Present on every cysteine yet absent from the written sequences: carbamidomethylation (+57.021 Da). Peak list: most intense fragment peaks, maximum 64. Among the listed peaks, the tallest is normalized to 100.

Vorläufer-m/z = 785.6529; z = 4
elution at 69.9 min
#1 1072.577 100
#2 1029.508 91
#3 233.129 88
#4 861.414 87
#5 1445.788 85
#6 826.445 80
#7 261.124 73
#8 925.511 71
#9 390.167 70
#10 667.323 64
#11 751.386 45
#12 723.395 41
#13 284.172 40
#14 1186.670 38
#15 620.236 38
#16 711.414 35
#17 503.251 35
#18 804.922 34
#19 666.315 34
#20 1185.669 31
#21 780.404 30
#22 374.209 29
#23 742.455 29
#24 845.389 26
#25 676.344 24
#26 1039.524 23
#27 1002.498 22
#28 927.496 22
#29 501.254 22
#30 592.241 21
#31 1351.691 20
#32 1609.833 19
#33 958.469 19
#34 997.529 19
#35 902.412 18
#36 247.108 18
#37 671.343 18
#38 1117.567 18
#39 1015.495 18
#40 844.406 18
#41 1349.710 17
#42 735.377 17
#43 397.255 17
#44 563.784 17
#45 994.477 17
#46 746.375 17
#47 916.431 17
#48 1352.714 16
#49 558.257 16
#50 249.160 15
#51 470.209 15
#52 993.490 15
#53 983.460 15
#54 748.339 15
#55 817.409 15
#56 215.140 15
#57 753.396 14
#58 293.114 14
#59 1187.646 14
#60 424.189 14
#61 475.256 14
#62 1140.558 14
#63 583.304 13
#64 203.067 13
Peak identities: b(2) (203.067), internal PY-CO (233.129), internal PY (261.124), y(2) (284.172), internal YE (293.114), internal IYP (374.209), internal PYE (390.167), y(3) (397.255), internal YPY (424.189), internal LFVD (475.256), internal PYEI (503.251), internal PAPYE (558.257), b(11)++ (563.784), a(6) (592.241), b(6) (620.236), internal PYEIY (666.315), internal PAPYEI (671.343), y(6) (711.414), y(12)++ (723.395), internal PYLFVD (735.377), b(7) (748.339), y(13)++ (804.922), y(7) (826.445), b(8) (861.414), y(8) (925.511), b(9) (958.469), b(10) (1029.508), y(9) (1072.577), y(10) (1185.669), y(10) 13C (1186.670), y(20)-H2O++ (1187.646), y(12) (1445.788)
Proposed peptides:
- SDCSGIKIPAPYEIYPYLFVDSNILHK	very high, 99%
Modifications: only the fixed ones
Calculated monoisotopic mass: 3138.5736 Da
Taxon: Galleria mellonella
Stretches of unproven order: S1-D2, C3-I6, Y12-I14, P16-Y17, S22-I24, H26-K27

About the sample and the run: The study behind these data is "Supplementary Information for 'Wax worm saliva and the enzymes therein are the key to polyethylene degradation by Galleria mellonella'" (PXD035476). Sample origin: Galleria mellonella. Proteolysis: trypsin. Acquisition was done on Q Exactive HF.